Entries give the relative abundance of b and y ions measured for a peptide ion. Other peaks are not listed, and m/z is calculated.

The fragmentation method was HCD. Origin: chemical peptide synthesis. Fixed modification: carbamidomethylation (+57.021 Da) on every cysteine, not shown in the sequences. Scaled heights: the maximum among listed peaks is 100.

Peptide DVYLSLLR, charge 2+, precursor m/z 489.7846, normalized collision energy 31
175.12/29 y1;
215.10/37 b2;
288.20/5 y2;
301.21/2 y5(2+);
378.17/9 b3;
382.74/2 y6(2+);
401.29/6 y3;
488.32/77 y4;
601.40/65 y5;
691.37/1 b6;
764.47/100 y6

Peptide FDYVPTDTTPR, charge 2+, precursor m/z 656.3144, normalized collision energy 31
175.12/8 y1;
263.10/32 b2;
272.17/1 y2;
373.22/1 y3;
394.20/12 y7(2+);
426.17/32 b3;
474.27/15 y4;
525.23/3 b4;
525.27/2 y9(2+);
589.29/3 y5;
690.34/6 y6;
787.39/100 y7;
886.46/3 y8;
1049.53/5 y9;
1164.55/1 y10

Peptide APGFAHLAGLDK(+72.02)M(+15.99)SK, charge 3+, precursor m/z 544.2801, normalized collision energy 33
147.11/15 y1;
169.10/19 b2;
191.09/9 y3(2+);
226.12/5 b3;
234.14/20 y2;
291.15/8 b6(2+);
347.69/32 b7(2+);
348.67/3 y5(2+);
373.19/20 b4;
381.18/21 y3;
383.21/2 b8(2+);
405.21/5 y6(2+);
411.72/2 b9(2+);
433.72/2 y7(2+);
444.22/2 b5;
469.24/2 y8(2+);
525.77/2 b11(2+);
525.78/2 y9(2+);
581.28/45 b6;
581.30/45 y4;
594.31/24 y10(2+);
629.83/10 y11(2+);
694.37/12 b7;
696.32/38 y5;
703.36/7 y12(2+);
731.87/58 y13(2+);
780.40/19 y14(2+);
809.41/11 y6;
822.43/4 b9;
866.43/81 y7;
937.47/100 y8;
1050.54/31 b11;
1050.55/31 y9;
1187.61/8 y10;
1258.65/2 y11

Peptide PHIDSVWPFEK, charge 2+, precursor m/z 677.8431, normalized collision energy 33
147.11/20 y1;
235.12/100 b2;
276.16/16 y2;
348.20/8 b3;
418.21/4 b7(2+);
423.22/11 y3;
463.23/12 b4;
520.28/84 y4;
550.26/4 b5;
629.32/31 y10(2+);
649.33/14 b6;
706.36/20 y5;
805.42/3 y6;
835.41/20 b7;
892.46/13 y7;
1007.48/29 y8;
1079.53/3 b9;
1120.57/36 y9;
1208.57/2 b10;
1257.63/3 y10

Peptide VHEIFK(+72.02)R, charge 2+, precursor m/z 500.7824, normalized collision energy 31
175.12/25 y1;
237.13/71 b2;
240.13/1 b4(2+);
318.20/1 y4(2+);
366.18/22 b3;
375.24/3 y2;
451.25/96 y6(2+);
479.26/6 b4;
522.30/13 y3;
626.33/2 b5;
635.39/41 y4;
764.43/100 y5;
826.45/1 b6;
901.49/7 y6

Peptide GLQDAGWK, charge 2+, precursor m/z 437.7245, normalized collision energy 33
147.11/100 y1;
171.11/45 b2;
231.13/4 y4(2+);
299.17/2 b3;
333.19/35 y2;
390.21/48 y3;
461.25/78 y4;
576.28/59 y5;
704.34/59 y6

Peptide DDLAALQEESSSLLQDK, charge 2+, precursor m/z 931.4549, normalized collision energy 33
147.11/13 y1;
231.06/34 b2;
262.14/34 y2;
344.15/100 b3;
390.20/32 y3;
415.18/81 b4;
486.22/90 b5;
503.28/47 y4;
599.30/24 b6;
616.37/14 y5;
703.40/23 y6;
790.43/27 y7;
856.40/14 b8;
877.46/56 y8;
1006.51/54 y9;
1135.55/78 y10;
1263.61/66 y11;
1359.63/6 b13;
1376.69/66 y12;
1447.73/34 y13;
1518.76/8 y14